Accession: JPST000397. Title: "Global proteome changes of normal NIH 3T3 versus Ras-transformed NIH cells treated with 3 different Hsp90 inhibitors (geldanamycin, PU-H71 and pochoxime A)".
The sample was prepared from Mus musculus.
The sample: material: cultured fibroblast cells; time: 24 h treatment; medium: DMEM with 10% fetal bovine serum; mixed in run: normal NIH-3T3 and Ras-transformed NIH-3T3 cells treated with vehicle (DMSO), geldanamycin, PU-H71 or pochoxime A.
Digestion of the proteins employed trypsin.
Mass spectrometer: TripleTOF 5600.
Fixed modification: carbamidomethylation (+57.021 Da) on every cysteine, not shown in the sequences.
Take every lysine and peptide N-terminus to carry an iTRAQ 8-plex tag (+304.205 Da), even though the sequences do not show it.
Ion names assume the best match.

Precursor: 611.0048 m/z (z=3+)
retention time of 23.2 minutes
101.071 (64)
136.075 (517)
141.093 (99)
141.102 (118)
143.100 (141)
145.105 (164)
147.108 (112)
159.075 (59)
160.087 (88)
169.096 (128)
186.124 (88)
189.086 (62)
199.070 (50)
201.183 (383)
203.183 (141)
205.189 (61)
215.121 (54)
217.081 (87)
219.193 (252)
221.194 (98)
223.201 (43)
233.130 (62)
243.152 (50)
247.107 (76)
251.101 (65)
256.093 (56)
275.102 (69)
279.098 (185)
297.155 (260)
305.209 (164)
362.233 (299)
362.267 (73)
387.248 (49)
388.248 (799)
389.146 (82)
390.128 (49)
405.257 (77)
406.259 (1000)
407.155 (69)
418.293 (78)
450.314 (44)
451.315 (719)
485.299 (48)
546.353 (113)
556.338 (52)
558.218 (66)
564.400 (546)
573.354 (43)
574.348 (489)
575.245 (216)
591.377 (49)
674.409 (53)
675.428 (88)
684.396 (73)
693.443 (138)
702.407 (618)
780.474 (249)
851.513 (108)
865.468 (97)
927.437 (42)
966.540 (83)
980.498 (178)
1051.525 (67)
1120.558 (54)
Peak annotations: imm. Q = 101.071, imm. Y = 136.075, internal PA-CO = 141.102, internal AS = 159.075, internal PA = 169.096, internal SE-CO = 189.086, internal SE-H2O = 199.070, internal SE = 217.081, internal YD-CO = 251.101, internal YD = 279.098, internal PAQ = 297.155, cleaved tag = 305.209, b1 = 406.259, internal QYD = 407.155, y1 = 451.315, b2-H2O = 485.299, a3 = 546.353, b3-H2O = 556.338, y2 = 564.400, b3 = 574.348, internal PAQYD = 575.245, a4 = 674.409, y3-H2O = 675.428, b4-H2O = 684.396, y3 = 693.443, b4 = 702.407, y4 = 780.474, y5 = 851.513, b5 = 865.468, y6 = 966.540, b6 = 980.498, b7 = 1051.525, b8-H2O = 1120.558
Sequence: TPAQYDASELK
Probability correct: 99%
Precursor error: -3.2 ppm | Share of listed intensity explained: 64% | Bond coverage: 9 of 10 | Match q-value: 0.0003 | Residues the ladder does not order: P2-A3